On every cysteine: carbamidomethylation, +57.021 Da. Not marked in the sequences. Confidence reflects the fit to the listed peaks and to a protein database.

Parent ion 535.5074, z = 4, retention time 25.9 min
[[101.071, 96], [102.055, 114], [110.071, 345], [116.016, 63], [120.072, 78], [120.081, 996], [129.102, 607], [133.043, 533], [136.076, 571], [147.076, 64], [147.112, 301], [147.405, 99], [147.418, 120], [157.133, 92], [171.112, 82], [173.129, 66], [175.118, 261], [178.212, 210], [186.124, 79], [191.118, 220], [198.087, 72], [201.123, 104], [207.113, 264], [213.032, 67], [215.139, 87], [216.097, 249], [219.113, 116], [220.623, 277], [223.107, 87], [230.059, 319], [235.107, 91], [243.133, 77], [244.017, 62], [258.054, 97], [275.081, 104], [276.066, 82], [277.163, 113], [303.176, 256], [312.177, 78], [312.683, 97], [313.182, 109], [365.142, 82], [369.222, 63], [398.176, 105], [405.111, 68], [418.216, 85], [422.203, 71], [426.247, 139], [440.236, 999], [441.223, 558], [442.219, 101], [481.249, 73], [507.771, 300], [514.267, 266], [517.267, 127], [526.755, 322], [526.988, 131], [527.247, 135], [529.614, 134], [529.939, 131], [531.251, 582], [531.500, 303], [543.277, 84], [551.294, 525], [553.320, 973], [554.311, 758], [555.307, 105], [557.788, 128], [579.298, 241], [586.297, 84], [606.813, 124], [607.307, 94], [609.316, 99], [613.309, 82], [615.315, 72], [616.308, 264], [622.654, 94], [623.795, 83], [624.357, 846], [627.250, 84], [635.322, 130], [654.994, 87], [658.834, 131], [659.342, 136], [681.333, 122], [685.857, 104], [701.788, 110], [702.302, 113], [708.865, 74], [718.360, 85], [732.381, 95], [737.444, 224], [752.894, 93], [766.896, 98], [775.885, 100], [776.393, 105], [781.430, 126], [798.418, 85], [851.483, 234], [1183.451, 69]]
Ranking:
  NECGKSFSQSYNLAIHQR [very high]
Modified residues: only the fixed ones
Elemental formula: C90H139N29O30S
Share of listed intensity explained: 56%
Observed mass: 2138.000 Da
Residues whose order the peaks leave open: N1-C3, G4-K5
Matched peaks:
mz,ion
440.24,y3
120.08,immonium F
553.32,y4
624.36,y5
531.25,precursor-NH3++++
136.08,immonium Y
133.04,immonium C(cam)
551.29,y9++
110.07,immonium H
531.50,precursor-NH3++++ isotope
507.77,y8++
220.62,y3++
207.11,int(SF-CO)
175.12,y1
303.18,y2
216.10,a2
579.30,y15+++
851.48,y7
737.44,y6
426.25,y7++
659.34,y11++ isotope
658.83,y11++
606.81,y10-NH3++
147.42,y3+++
102.06,immonium E
277.16,y4++
701.79,b12++
776.39,y13++ isotope
775.89,y13++
766.90,y13-H2O++
312.68,y5++
101.07,immonium Q
732.38,y12++
607.31,y10-NH3++ isotope
235.11,int(SF)
365.14,int(SYN)
186.12,int(GK)
615.32,y10++
369.22,y6++

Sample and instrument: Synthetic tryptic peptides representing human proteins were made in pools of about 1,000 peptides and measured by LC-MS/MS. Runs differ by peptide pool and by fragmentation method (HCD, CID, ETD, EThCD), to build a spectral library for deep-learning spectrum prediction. Conditions of this sample: run type: standard; material: synthetic tryptic peptide pool. Instrument: Orbitrap Fusion ETD; fragmentation: HCD. These are synthetic peptides, not a digest.